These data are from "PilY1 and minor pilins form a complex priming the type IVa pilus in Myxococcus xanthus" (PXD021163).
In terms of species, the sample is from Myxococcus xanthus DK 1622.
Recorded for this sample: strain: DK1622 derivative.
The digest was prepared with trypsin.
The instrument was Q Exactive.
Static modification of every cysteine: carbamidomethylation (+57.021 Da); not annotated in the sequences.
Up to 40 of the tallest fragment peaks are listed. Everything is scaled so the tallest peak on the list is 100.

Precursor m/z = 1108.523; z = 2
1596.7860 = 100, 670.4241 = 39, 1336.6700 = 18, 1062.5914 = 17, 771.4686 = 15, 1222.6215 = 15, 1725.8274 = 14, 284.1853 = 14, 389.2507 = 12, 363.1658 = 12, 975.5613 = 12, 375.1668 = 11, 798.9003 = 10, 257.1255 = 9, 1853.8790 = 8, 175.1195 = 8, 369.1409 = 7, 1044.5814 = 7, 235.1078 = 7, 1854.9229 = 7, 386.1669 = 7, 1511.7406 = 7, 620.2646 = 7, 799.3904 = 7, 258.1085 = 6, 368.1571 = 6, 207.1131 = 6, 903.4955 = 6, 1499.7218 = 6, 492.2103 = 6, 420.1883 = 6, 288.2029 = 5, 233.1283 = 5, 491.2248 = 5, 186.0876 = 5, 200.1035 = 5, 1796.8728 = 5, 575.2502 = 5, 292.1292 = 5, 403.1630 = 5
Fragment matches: 175.1195 is y1 +R; 288.2029 is y2 +I; 389.2507 is y3 +T; 670.4241 is y6 +PAL; 771.4686 is y7 +T; 975.5613 is y9 +GF; 1062.5914 is y10 +S; 1222.6215 is y11 +C; 1336.6700 is y12 +N; 1499.7218 is y13 +Y; 1596.7860 is y14 +P; 798.9003 is y14++; 1725.8274 is y15 +E; 1796.8728 is y16 +A; 1853.8790 is y17 +G; 235.1078 is b2 +YA; 363.1658 is b3 +Q; 420.1883 is b4 +G; 491.2248 is b5 +A; 620.2646 is b6 +E; 1044.5814 is y10-H2O; 403.1630 is b4-NH3; 207.1131 is a2; 186.0876 is internal QG; 200.1035 is internal AQ; 257.1255 is internal AQG; 258.1085 is internal GAE; 292.1292 is internal SGF; 375.1668 is internal PYN; 386.1669 is internal QGAE
Candidates, best first:
* YAQGAEPYNCSGFTPALTIR | near certain, 99%
Mods: only the fixed ones
Backbone bonds with an ion: 15 of 19
Organism: Myxococcus xanthus
Measured neutral mass: 2215.031 Da
Residues whose order the peaks leave open: Y1-A2, G12-F13, P15-L17